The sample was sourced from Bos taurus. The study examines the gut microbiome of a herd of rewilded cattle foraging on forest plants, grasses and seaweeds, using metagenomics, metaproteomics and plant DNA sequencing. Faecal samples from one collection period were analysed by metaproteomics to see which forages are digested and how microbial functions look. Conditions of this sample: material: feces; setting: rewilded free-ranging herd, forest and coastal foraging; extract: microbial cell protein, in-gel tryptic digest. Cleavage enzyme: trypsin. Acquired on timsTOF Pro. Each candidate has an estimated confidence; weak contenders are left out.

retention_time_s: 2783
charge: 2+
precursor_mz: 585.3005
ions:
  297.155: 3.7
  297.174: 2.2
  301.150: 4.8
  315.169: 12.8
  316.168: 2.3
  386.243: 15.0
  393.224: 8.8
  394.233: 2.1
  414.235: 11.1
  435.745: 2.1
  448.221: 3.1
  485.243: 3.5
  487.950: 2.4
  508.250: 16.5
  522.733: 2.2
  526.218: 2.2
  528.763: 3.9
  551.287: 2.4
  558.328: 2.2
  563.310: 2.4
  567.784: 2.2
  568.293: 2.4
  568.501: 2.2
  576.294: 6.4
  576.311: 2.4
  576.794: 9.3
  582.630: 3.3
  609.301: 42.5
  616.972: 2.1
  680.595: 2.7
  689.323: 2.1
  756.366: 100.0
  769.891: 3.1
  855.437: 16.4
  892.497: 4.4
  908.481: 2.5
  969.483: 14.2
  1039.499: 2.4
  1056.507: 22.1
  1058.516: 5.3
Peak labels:
- 393.224: y3 +AFR
- 508.250: y4 +N(deam)
- 609.301: y5 +T
- 756.366: y6 +F
- 855.437: y7 +V
- 969.483: y8 +N
- 485.243: y8^2+
- 1056.507: y9 +S
- 528.763: y9^2+
- 315.169: b3 +ISN
- 414.235: b4 +V
- 1039.499: y9-NH3
- 297.155: b3-H2O
- 386.243: a4
- 576.294: prec-H2O^2+
- 576.794: prec-NH3^2+
- 301.150: int. SNV
- 448.221: int. SNVF
Likeliest peptide: ISNVFTN(deam)AFR
Assignment confidence: 0.99
Modifications: deamidation on N7 | Calculated monoisotopic mass: 1168.5877 Da | Mass error: -1.0 ppm | Share of listed intensity explained: 84% | Cleavages seen: 7 of 9 | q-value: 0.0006 | From protein: Myeloperoxidase (MPO, A6QPT4) | Species: Bos taurus | Neutral mass: 1168.586 Da | Residues whose order the peaks leave open: A8-R10